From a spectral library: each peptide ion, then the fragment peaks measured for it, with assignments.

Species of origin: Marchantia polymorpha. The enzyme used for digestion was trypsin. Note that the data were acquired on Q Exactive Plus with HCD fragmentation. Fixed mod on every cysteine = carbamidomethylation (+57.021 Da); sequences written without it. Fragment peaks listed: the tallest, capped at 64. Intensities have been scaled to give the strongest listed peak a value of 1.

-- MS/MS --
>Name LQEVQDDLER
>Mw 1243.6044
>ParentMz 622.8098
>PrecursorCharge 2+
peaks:
(101.071 | 0.043) "imm. Q"
(102.055 | 0.025) "imm. E"
(111.497 | 0.052)
(129.102 | 0.038)
(131.118 | 0.407)
(136.075 | 0.039)
(147.113 | 0.022)
(175.119 | 0.157) "y1"
(183.113 | 0.027)
(187.145 | 0.021)
(197.129 | 0.019)
(199.180 | 0.134)
(201.087 | 0.031)
(201.123 | 0.024)
(204.133 | 0.039)
(208.096 | 0.064)
(211.108 | 0.024)
(213.087 | 0.025)
(214.155 | 0.044) "a2"
(215.139 | 0.036) "int. LE-CO"
(225.123 | 0.238) "b2-NH3"
(227.175 | 0.053)
(228.134 | 0.040) "int. VQ"
(230.114 | 0.026) "int. QE-CO"
(231.098 | 0.020)
(237.123 | 0.018)
(240.098 | 0.017) "int. QE-H2O"
(241.082 | 0.025)
(242.149 | 0.582) "b2"
(243.134 | 0.027) "int. LE"
(258.108 | 0.071) "int. QE"
(304.161 | 0.038) "y2"
(312.156 | 0.019)
(339.169 | 0.019) "int. QEV-H2O"
(340.152 | 0.022)
(354.166 | 0.039) "b3-NH3"
(357.177 | 0.044) "int. QEV"
(371.192 | 0.251) "b3"
(388.184 | 0.019) "y6++"
(396.189 | 0.018)
(417.245 | 0.154) "y3"
(470.261 | 0.021) "b4"
(532.271 | 0.156) "y4"
(548.257 | 0.025)
(557.261 | 0.204) "y9-H2O++"
(566.271 | 0.019) "y9++"
(605.292 | 0.067)
(647.298 | 0.206) "y5"
(754.857 | 0.019)
(755.356 | 0.019)
(757.339 | 0.045) "y6-H2O"
(758.332 | 0.074) "y6-NH3"
(775.356 | 0.424) "y6"
(819.871 | 0.020)
(874.424 | 0.394) "y7"
(876.410 | 0.023)
(978.449 | 0.017)
(985.454 | 0.114) "y8-H2O"
(1003.468 | 1.000) "y8"
(1093.478 | 0.023)
(1094.479 | 0.037)
(1114.499 | 0.144) "y9-NH3"
(1131.521 | 0.041) "y9"
(1132.539 | 0.037)
Probability: 0.99

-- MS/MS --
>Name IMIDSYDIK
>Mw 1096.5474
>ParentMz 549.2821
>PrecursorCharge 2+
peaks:
(101.072 | 0.017)
(102.055 | 0.026)
(104.053 | 0.045) "imm. M"
(120.081 | 0.047)
(124.112 | 0.036)
(129.102 | 0.116) "y1-H2O"
(130.086 | 0.053) "y1-NH3"
(136.076 | 0.154) "imm. Y"
(141.102 | 0.021)
(143.117 | 0.030)
(147.112 | 0.120) "y1"
(157.133 | 0.029)
(159.076 | 0.024)
(169.133 | 0.699)
(172.115 | 0.031)
(175.119 | 0.042)
(185.128 | 0.017)
(187.072 | 0.042)
(197.128 | 0.020)
(199.180 | 0.023)
(201.123 | 0.058) "int. ID-CO"
(203.066 | 0.019) "int. DS"
(214.087 | 0.018)
(215.139 | 0.033)
(217.136 | 1.000) "a2"
(228.105 | 0.019)
(228.135 | 0.017)
(229.118 | 0.049) "int. ID"
(230.114 | 0.025)
(245.131 | 0.347) "b2"
(254.150 | 0.025)
(260.196 | 0.233) "y2"
(272.161 | 0.035)
(290.147 | 0.020)
(316.151 | 0.025) "int. IDS"
(335.142 | 0.018)
(348.118 | 0.030) "int. DSY-H2O"
(360.158 | 0.023) "int. MID"
(366.128 | 0.085) "int. DSY"
(375.224 | 0.080) "y3"
(402.218 | 0.025)
(433.210 | 0.018)
(451.215 | 0.024)
(461.200 | 0.019)
(481.156 | 0.145) "int. DSYD"
(490.224 | 0.026)
(531.264 | 0.056)
(538.286 | 0.035) "y4"
(576.231 | 0.036)
(576.339 | 0.018)
(594.239 | 0.148)
(625.318 | 0.165) "y5"
(646.374 | 0.024)
(647.374 | 0.030)
(676.293 | 0.060)
(679.320 | 0.027)
(707.325 | 0.021)
(725.278 | 0.042)
(740.343 | 0.299) "y6"
(786.332 | 0.017)
(787.341 | 0.031)
(835.424 | 0.022) "y7-H2O"
(853.428 | 0.702) "y7"
(984.467 | 0.278) "y8"
Probability: 0.99

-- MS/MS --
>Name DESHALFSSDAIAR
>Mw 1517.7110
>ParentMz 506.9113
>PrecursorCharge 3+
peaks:
(102.055 | 0.053) "imm. E"
(110.071 | 0.095) "imm. H"
(120.081 | 1.000) "imm. F"
(147.076 | 0.064) "int. SS-CO"
(157.060 | 0.111) "int. SS-H2O"
(157.133 | 0.055) "int. AL-CO"
(158.092 | 0.039) "y1-NH3"
(159.076 | 0.040) "int. DA-CO"
(159.091 | 0.112)
(175.071 | 0.094) "int. SS"
(175.119 | 0.281) "y1"
(181.060 | 0.070)
(185.128 | 0.041) "int. AL"
(187.071 | 0.036) "int. DA"
(199.071 | 0.049)
(203.066 | 0.094) "int. SD"
(207.112 | 0.049) "int. FS-CO"
(217.081 | 0.212) "a2"
(225.098 | 0.073) "int. SH"
(229.129 | 0.104) "y2-NH3"
(235.107 | 0.046) "int. FS"
(245.076 | 0.086) "b2"
(246.155 | 0.308) "y2"
(272.087 | 0.055) "int. SSD-H2O"
(274.103 | 0.040) "int. SDA"
(290.097 | 0.038) "int. SSD"
(296.133 | 0.076) "int. SHA"
(313.149 | 0.146)
(321.627 | 0.033)
(322.187 | 0.063) "int. HAL"
(359.239 | 0.349) "y3"
(361.135 | 0.033) "int. SSDA"
(375.667 | 0.033)
(376.170 | 0.053)
(386.685 | 0.075)
(409.217 | 0.057) "int. SHAL"
(430.276 | 0.669) "y4"
(441.172 | 0.043) "a4"
(451.152 | 0.032) "b4-H2O"
(469.166 | 0.132) "b4"
(512.209 | 0.092) "a5"
(520.249 | 0.033)
(522.194 | 0.041) "b5-H2O"
(540.203 | 0.461) "b5"
(545.303 | 0.490) "y5"
(580.269 | 0.038)
(581.273 | 0.071)
(614.324 | 0.046) "y6-H2O"
(625.291 | 0.097) "a6"
(632.334 | 0.372) "y6"
(635.277 | 0.048) "b6-H2O"
(653.287 | 0.502) "b6"
(683.346 | 0.141)
(696.349 | 0.047)
(701.352 | 0.057) "y7-H2O"
(719.366 | 0.272) "y7"
(766.345 | 0.034)
(767.358 | 0.084)
(768.358 | 0.104)
(772.351 | 0.049)
(800.353 | 0.193) "b7"
(866.440 | 0.050) "y8"
(869.372 | 0.072) "b8-H2O"
(887.385 | 0.033) "b8"
Probability: 0.99

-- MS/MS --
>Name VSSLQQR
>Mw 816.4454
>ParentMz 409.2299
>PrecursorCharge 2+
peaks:
(101.071 | 0.029) "imm. Q"
(102.056 | 0.034)
(104.071 | 0.101)
(110.072 | 0.034)
(112.087 | 0.035) "imm. R-NH3"
(114.091 | 0.024)
(116.081 | 0.025)
(122.081 | 0.035)
(129.065 | 0.033)
(129.102 | 0.152)
(130.086 | 0.082)
(136.076 | 0.041)
(139.073 | 0.037)
(141.102 | 0.056)
(147.076 | 0.031) "int. SS-CO"
(147.102 | 0.021)
(147.113 | 0.243)
(155.118 | 0.029)
(156.076 | 0.035)
(157.133 | 0.037)
(158.092 | 0.027) "y1-NH3"
(159.100 | 0.031)
(159.113 | 0.414) "a2"
(169.097 | 0.068) "b2-H2O"
(171.149 | 0.020)
(173.128 | 0.077) "int. SL-CO"
(175.071 | 0.032) "int. SS"
(175.119 | 0.169) "y1"
(183.112 | 0.037) "int. SL-H2O"
(185.128 | 0.037)
(187.107 | 0.232) "b2"
(201.123 | 0.030) "int. SL"
(235.144 | 0.088)
(246.181 | 0.036)
(256.129 | 0.092) "b3-H2O"
(263.139 | 0.031)
(272.663 | 0.025) "y4++"
(286.150 | 0.051) "y2-NH3"
(288.148 | 0.033)
(294.664 | 0.043)
(303.178 | 0.116) "y2"
(307.174 | 0.051) "y5-H2O++"
(350.689 | 0.023) "y6-H2O++"
(366.176 | 0.037)
(373.197 | 0.138)
(391.207 | 0.183)
(396.200 | 0.023)
(413.223 | 0.031) "y3-H2O"
(414.209 | 0.047) "y3-NH3"
(431.236 | 0.279) "y3"
(499.298 | 0.022)
(544.319 | 0.170) "y4"
(631.351 | 0.903) "y5"
(633.330 | 0.061)
(682.247 | 0.022)
(682.357 | 0.089)
(690.754 | 0.020)
(700.372 | 0.075) "y6-H2O"
(701.357 | 0.041) "y6-NH3"
(704.359 | 0.049)
(718.383 | 1.000) "y6"
(728.363 | 0.041)
(792.999 | 0.021)
(795.362 | 0.023)
Probability: 0.99

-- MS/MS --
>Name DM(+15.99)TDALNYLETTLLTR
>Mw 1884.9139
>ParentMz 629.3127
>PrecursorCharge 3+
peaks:
(101.071 | 0.058)
(102.054 | 0.095) "imm. E"
(102.371 | 0.056)
(119.048 | 0.056)
(120.080 | 0.162)
(121.993 | 0.050)
(130.086 | 0.053)
(136.075 | 1.000) "imm. Y"
(175.117 | 0.153) "y1"
(182.044 | 0.156)
(263.066 | 0.114) "b2"
(276.165 | 0.105) "y2"
(283.141 | 0.058)
(288.116 | 0.091) "int. TDA"
(389.247 | 0.235) "y3"
(433.212 | 0.089)
(470.688 | 0.077)
(473.103 | 0.061)
(474.588 | 0.071)
(502.329 | 0.261) "y4"
(546.297 | 0.094) "y9-H2O++"
(550.177 | 0.162) "b5"
(603.379 | 0.220) "y5"
(663.257 | 0.119) "b6"
(677.049 | 0.068)
(683.534 | 0.074)
(702.207 | 0.067)
(702.375 | 0.086)
(704.426 | 0.460) "y6"
(716.389 | 0.062)
(719.418 | 0.095)
(777.300 | 0.282) "b7"
(787.423 | 0.064)
(815.448 | 0.208) "y7-H2O"
(833.466 | 0.912) "y7"
(859.467 | 0.104)
(923.332 | 0.103) "b8-NH3"
(928.541 | 0.080) "y8-H2O"
(940.359 | 0.205) "b8"
(946.547 | 0.214) "y8"
(1066.714 | 0.078)
(1200.405 | 0.063)
(1251.764 | 0.074)
(1896.287 | 0.073)
Probability: 0.99